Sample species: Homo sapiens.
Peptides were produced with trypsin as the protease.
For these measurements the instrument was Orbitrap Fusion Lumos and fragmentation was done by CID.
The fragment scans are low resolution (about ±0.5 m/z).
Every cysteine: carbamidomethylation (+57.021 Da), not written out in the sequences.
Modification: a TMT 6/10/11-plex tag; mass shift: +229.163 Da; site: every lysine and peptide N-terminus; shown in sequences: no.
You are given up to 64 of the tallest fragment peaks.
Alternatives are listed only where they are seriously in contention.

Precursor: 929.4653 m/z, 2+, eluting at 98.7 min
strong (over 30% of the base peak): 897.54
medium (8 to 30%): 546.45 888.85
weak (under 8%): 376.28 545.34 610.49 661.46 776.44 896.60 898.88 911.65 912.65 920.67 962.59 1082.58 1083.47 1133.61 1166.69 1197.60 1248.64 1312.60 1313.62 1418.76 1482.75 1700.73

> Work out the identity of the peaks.
- y1 +K, 376.28
- y3 +AV, 546.45
- y4 +D, 661.46
- y5 +D, 776.44
- y6 +W, 962.59
- y8 +GF, 1166.69
- b3 +NSN, 545.34
- b7, 1082.58
- b8 +D, 1197.60
- b9 +D, 1312.60
- b11 +AV, 1482.75
- parent-H2O²⁺, 920.67

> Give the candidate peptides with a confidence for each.
1. NSNM[Oxidation]GFWDDAVK, very high, 99%

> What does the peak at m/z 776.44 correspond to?
What appears at m/z 776.44 is y5, namely the last 5 residues (DDAVK), charge 1+.